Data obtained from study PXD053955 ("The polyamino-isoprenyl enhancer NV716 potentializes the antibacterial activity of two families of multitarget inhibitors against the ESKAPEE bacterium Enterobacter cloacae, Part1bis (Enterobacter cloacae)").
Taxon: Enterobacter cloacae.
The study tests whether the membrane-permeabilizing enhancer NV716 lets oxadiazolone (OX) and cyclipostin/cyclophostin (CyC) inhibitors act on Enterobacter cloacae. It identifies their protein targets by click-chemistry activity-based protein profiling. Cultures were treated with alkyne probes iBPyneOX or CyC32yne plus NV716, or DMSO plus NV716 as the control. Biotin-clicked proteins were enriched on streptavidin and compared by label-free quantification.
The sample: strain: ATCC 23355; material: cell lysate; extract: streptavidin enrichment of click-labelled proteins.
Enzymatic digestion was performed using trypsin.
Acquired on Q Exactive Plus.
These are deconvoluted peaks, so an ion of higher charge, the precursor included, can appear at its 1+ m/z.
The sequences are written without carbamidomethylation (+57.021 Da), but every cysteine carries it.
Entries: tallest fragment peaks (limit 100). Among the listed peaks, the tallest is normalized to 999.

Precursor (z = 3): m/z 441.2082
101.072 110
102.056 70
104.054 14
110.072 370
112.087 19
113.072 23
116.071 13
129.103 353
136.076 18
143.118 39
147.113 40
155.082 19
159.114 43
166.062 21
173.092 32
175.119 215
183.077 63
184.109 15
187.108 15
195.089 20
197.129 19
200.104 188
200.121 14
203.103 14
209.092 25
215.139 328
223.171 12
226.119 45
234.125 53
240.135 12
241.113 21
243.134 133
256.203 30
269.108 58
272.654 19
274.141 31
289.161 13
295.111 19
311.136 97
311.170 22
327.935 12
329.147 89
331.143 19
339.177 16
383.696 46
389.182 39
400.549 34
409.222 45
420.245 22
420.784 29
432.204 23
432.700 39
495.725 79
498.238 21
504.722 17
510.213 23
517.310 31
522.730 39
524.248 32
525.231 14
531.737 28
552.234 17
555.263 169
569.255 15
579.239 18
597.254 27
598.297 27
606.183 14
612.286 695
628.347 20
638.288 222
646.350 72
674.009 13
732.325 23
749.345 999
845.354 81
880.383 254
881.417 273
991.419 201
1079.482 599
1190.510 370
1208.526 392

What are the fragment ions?
m/z 175.12: y1+ +R
m/z 498.24: y4+ +GHE
m/z 555.26: y5+ +G
m/z 612.29: y6+ +G
m/z 749.35: y7+ +H
m/z 880.38: y8+ +M
m/z 504.72: y9++ +Q
m/z 1079.48: y10+ +A
m/z 1208.53: y11+ +E
m/z 243.13: b2+ +IE
m/z 241.11: y4-NH3++
m/z 732.33: y7-NH3+
m/z 991.42: y9-NH3+
m/z 495.73: y9-H2O++
m/z 531.74: y10-NH3++
m/z 1190.51: y11-H2O+
m/z 215.14: a2+
m/z 195.09: int HG
m/z 200.10: int AQ
m/z 269.11: int MH
m/z 311.14: int EAQ-H2O
m/z 329.15: int EAQ
m/z 331.14: int AQM
m/z 101.07: immonium Q
m/z 102.06: immonium E
m/z 104.05: immonium M
m/z 110.07: immonium H
m/z 112.09: immonium R-NH3

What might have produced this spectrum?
{"IEAQMHGGGHER": 0.99}

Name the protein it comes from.
Cysteine desulfurase IscS (iscS, A0AA42QW76), residues 226 to 237.